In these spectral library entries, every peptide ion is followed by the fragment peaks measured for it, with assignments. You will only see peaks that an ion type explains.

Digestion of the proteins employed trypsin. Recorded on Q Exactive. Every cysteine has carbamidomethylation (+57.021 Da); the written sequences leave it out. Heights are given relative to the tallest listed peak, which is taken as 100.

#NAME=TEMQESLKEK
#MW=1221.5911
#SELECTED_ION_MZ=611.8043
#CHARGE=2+
• 86.096 : 62.21 (imm(L/I))
• 101.071 : 9.58 (imm(Q))
• 104.053 : 24.84 (imm(M))
• 129.103 : 53.98 (y1-H2O)
• 130.086 : 12.63 (y1-NH3)
• 147.113 : 17.92 (y1)
• 203.103 : 62.87 (a2)
• 231.098 : 58.46 (b2)
• 258.145 : 14.09 (y2-H2O)
• 260.107 : 14.99 (internal-MQ)
• 276.156 : 8.48 (y2)
• 389.151 : 6.59 (internal-EMQ)
• 404.251 : 16.73 (y3)
• 458.261 : 5.52 (internal-ESLK)
• 517.335 : 4.98 (y4)
• 604.366 : 32.33 (y5)
• 715.400 : 7.07 (y6-H2O)
• 733.409 : 62.56 (y6)
• 844.447 : 31.51 (y7-NH3)
• 861.471 : 27.96 (y7)
• 992.509 : 100.00 (y8)
END
How sure: 0.99

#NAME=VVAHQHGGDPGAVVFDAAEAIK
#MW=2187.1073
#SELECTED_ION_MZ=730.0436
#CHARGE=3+
• 155.082 : 4.47 (internal-PG)
• 171.149 : 10.96 (a2)
• 199.144 : 6.62 (b2)
• 226.119 : 7.88 (internal-PGA)
• 272.124 : 4.57 (internal-AAE)
• 331.234 : 7.21 (y3)
• 460.277 : 4.40 (y4)
• 531.317 : 4.92 (y5)
• 535.298 : 6.65 (b5)
• 602.351 : 13.89 (y6)
• 672.360 : 5.28 (b6)
• 717.379 : 18.86 (y7)
• 864.447 : 59.64 (y8)
• 901.428 : 91.37 (b9)
• 963.524 : 28.71 (y9)
• 1055.503 : 82.10 (b11)
• 1062.584 : 7.98 (y10)
• 1098.552 : 29.40 (a12)
• 1126.538 : 100.00 (b12)
• 1225.606 : 24.44 (b13)
• 1287.692 : 7.49 (y13)
END
How sure: 0.99

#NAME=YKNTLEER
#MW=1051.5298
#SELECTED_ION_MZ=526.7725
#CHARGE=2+
• 84.045 : 10.08 (imm(E-H2O))
• 84.081 : 23.97 (imm(K-NH3))
• 86.097 : 13.56 (imm(L/I))
• 102.055 : 2.55 (imm(E))
• 136.076 : 25.12 (imm(Y))
• 175.119 : 9.00 (y1)
• 275.139 : 2.40 (b2-NH3)
• 292.166 : 6.64 (b2)
• 304.161 : 12.78 (y2)
• 329.182 : 2.61 (internal-NTL)
• 433.204 : 3.32 (y3)
• 546.287 : 6.66 (y4)
• 647.338 : 21.68 (y5)
• 743.367 : 2.15 (y6-H2O)
• 744.352 : 12.87 (y6-NH3)
• 761.379 : 100.00 (y6)
• 889.474 : 20.50 (y7)
END
How sure: 0.99